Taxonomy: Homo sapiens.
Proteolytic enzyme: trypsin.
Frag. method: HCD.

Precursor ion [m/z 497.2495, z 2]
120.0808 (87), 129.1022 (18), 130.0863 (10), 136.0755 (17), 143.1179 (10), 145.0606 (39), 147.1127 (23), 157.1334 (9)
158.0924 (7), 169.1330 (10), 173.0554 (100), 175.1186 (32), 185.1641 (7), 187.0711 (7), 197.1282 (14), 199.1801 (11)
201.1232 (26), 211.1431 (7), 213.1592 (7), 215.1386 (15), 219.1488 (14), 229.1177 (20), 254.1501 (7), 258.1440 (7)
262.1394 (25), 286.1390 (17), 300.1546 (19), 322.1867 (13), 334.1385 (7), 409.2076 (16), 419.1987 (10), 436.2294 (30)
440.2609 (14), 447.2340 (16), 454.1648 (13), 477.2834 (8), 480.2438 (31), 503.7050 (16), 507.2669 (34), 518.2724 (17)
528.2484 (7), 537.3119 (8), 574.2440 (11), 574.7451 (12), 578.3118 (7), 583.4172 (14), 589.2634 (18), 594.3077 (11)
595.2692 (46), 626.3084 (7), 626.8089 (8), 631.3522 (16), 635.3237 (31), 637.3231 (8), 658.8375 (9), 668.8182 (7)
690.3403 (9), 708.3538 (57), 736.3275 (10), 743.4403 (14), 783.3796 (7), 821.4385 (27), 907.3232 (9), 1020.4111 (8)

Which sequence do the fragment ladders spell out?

Charge 2+ and m/z 497.2495 put the neutral mass of the precursor at 992.484 Da.

y fragments, read from the C-terminus, starting with one water and one proton (19.018):
y1 147.1127: +128.0949 = K
y2 262.1394: +115.0267 = D
y3 409.2076: +147.0682 = F
y4 480.2438: +71.0362 = A
y5 595.2692: +115.0254 = D
y6 708.3538: +113.0846 = L/I
y7 821.4385: +113.0847 = L/I
Interval from the last y ion to the full peptide (MH+): 172.05 = possibly D + G

b ions: N-terminus first, starting mass one proton (1.007):
b? 173.0554: +172.0481 = possibly D + G
b? 286.1390: +113.0836 = L/I

That gives [gap 172.0481]LLDAFDK; these steps do not settle the rest. I and L are not distinguished.

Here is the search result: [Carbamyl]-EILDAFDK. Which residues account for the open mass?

[Carbamyl]-E accounts for the 172.0481 gap (calc. 172.048).
Its calculated mass is 992.481 Da, and the precursor gives 992.484.

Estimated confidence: 0.90
Annotated peaks: imm. F = 120.0808 | y1-H2O = 129.1022 | y1-NH3 = 130.0863 | a1 = 145.0606 | y1 = 147.1127 | b1 = 173.0554 | int. DA = 187.0711 | int. LD-CO = 201.1232 | int. LD = 229.1177 | a2 = 258.1440 | y2 = 262.1394 | b2 = 286.1390 | int. LDA = 300.1546 | int. DAF = 334.1385 | y3 = 409.2076 | y4 = 480.2438 | y5 = 595.2692 | y6-H2O = 690.3403 | y6 = 708.3538 | y7 = 821.4385